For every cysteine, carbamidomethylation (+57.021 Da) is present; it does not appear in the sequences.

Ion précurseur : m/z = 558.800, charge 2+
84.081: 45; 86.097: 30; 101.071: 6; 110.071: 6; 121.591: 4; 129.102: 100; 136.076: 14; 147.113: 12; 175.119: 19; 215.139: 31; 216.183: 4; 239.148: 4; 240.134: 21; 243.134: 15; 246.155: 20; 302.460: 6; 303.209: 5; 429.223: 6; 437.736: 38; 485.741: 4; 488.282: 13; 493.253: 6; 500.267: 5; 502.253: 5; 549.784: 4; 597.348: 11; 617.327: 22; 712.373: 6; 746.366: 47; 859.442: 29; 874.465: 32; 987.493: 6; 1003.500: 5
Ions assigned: y1 175.12; y2 246.16; y4 488.28; y5 617.33; y6 746.37; y7 874.47; y7++ 437.74; y8 1003.50; y8++ 502.25; b2 243.13; b4 500.27; y7-NH3++ 429.22; y8-H2O++ 493.25; a2 215.14; precursor-H2O++ 549.78; immonium K-NH3 84.08; immonium L/I 86.10
Call: LEKEELEAR
How sure: 95%
Monoisotopic mass: 1115.5823 Da
Intensity explained: 59%
Bond coverage: 7 of 8
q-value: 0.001
Protein match: Tripeptidyl-peptidase 2 (100122357, A0A7M7IQV3)
Residues: 170-178
Measured neutral mass: 1115.585 Da

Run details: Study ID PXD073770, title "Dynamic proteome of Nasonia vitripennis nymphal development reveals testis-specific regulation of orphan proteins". Species: Nasonia vitripennis. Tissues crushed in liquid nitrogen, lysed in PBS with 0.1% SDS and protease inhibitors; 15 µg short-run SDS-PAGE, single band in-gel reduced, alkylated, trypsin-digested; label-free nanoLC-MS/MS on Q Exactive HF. The protease used was trypsin. Measured on Q Exactive HF.